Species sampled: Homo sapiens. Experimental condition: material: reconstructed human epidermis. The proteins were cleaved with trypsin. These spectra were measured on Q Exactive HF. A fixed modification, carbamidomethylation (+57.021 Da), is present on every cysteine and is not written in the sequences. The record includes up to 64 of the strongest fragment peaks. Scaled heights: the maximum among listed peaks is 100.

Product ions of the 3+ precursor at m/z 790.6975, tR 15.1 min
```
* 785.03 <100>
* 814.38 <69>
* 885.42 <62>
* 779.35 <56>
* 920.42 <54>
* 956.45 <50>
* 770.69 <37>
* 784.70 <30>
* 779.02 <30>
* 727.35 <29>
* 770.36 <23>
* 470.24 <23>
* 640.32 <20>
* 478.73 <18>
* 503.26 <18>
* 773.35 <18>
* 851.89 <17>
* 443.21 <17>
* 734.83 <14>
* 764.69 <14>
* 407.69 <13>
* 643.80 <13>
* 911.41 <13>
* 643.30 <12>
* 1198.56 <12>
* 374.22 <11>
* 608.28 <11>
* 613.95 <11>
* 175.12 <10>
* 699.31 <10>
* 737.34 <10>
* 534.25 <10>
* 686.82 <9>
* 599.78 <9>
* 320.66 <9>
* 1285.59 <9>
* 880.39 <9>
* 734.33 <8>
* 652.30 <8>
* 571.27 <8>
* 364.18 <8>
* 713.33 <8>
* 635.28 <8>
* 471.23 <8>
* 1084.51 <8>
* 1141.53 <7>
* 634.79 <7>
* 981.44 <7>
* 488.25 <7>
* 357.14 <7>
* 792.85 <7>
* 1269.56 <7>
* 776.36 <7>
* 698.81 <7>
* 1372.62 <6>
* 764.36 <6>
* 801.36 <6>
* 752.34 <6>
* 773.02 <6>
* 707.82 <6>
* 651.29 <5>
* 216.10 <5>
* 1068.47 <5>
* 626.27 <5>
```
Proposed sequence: QSGTR[+0.9840]HTQTSSGGQAASSHEQAR
How sure: very likely
Mods: citrullination on R5 | Elemental formula: C91H148N36O39 | Calculated monoisotopic mass: 2369.0704 Da | Matched intensity: 74% | Backbone bonds with an ion: 18 of 22 | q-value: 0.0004 | Residues whose order the peaks leave open: Q1-S2, G3-R5, Q21-A22
Fragment ions:
```
* 785.03 <100> (precursor-NH3 3+)
* 814.38 <69> (y7)
* 885.42 <62> (y8)
* 779.35 <56> (unknown)
* 920.42 <54> (y18 2+)
* 956.45 <50> (y9)
* 770.69 <37> (unknown)
* 784.70 <30> (precursor-H2O 3+)
* 779.02 <30> (unknown)
* 727.35 <29> (y6)
* 770.36 <23> (unknown)
* 470.24 <23> (unknown)
* 640.32 <20> (y5)
* 478.73 <18> (y9 2+)
* 503.26 <18> (y4)
* 773.35 <18> (unknown)
* 851.89 <17> (y17 2+)
* 443.21 <17> (y8 2+)
* 734.83 <14> (b15-NH3 2+)
* 764.69 <14> (unknown)
* 407.69 <13> (y7 2+)
* 643.80 <13> (b13 2+)
* 911.41 <13> (y18-H2O 2+)
* 643.30 <12> (y13 2+)
* 1198.56 <12> (y12)
* 374.22 <11> (y3)
* 608.28 <11> (unknown)
* 613.95 <11> (unknown)
* 175.12 <10> (y1)
* 699.31 <10> (b14-NH3 2+)
* 737.34 <10> (y15 2+)
* 534.25 <10> (b10-H2O 2+)
* 686.82 <9> (y14 2+)
* 599.78 <9> (y12 2+)
* 320.66 <9> (y5 2+)
* 1285.59 <9> (y13)
* 880.39 <9> (b8-NH3)
* 734.33 <8> (b15-H2O 2+)
* 652.30 <8> (unknown)
* 571.27 <8> (y11 2+)
* 364.18 <8> (y6 2+)
* 713.33 <8> (unknown)
* 635.28 <8> (b13-NH3 2+)
* 471.23 <8> (unknown)
* 1084.51 <8> (y10)
* 1141.53 <7> (y11)
* 634.79 <7> (b13-H2O 2+)
* 981.44 <7> (b9-NH3)
* 488.25 <7> (unknown)
* 357.14 <7> (b4-NH3)
* 792.85 <7> (y16-NH3 2+)
* 1269.56 <7> (b13-NH3)
* 776.36 <7> (unknown)
* 698.81 <7> (b14-H2O 2+)
* 1372.62 <6> (y14)
* 764.36 <6> (unknown)
* 801.36 <6> (y16 2+)
* 752.34 <6> (b7-NH3)
* 773.02 <6> (unknown)
* 707.82 <6> (b14 2+)
* 651.29 <5> (b6-NH3)
* 216.10 <5> (b2)
* 1068.47 <5> (b10-NH3)
* 626.27 <5> (unknown)
```